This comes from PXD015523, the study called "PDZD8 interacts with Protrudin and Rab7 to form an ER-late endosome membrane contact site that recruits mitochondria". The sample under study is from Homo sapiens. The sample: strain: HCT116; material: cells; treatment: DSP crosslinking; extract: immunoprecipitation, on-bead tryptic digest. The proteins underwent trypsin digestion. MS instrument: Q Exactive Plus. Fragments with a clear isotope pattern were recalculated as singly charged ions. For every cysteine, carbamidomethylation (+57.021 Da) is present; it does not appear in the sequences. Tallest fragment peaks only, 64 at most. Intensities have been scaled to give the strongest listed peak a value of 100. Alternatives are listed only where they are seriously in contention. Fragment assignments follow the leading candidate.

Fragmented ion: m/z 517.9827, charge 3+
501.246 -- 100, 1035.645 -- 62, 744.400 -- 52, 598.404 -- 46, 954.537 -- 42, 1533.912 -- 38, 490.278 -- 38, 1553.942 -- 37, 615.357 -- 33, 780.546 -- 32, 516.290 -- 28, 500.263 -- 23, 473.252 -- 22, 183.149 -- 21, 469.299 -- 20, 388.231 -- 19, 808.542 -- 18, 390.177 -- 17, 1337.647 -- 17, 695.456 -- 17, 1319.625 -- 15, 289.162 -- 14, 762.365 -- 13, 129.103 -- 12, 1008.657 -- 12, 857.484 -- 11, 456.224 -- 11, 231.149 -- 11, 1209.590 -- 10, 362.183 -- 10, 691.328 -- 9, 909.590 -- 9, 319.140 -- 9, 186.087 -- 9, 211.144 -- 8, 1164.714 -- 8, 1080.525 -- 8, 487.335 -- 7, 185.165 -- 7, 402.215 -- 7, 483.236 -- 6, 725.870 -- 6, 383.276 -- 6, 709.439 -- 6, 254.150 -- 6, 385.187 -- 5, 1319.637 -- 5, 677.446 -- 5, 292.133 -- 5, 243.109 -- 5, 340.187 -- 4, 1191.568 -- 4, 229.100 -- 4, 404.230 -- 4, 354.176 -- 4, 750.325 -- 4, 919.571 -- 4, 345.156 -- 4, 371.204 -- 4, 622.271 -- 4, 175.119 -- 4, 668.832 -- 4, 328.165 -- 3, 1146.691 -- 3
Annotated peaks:
  175.119 y1
  289.162 y3
  388.231 y4
  516.290 y5
  615.357 y6
  744.400 y7
  857.484 y8
  954.537 y9
  383.276 b3
  598.404 b5
  695.456 b6
  808.542 b7
  469.299 b8++
  1164.714 b10
  371.204 y4-NH3
  677.446 b6-H2O
  919.571 b8-H2O
  1146.691 b10-H2O
  780.546 a7
  340.187 internal-PIE
Matches:
- RILSKPIEVQVGGR 0.99
Mass error: +0.4 ppm
Matched intensity: 37%
Bonds covered: 9 of 13
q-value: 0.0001
From protein: Probable ATP-dependent RNA helicase DDX46 (DDX46, Q7L014)
Position in protein: 573-586
Taxon: Homo sapiens
Residues the ladder does not order: R1-L3, S4-K5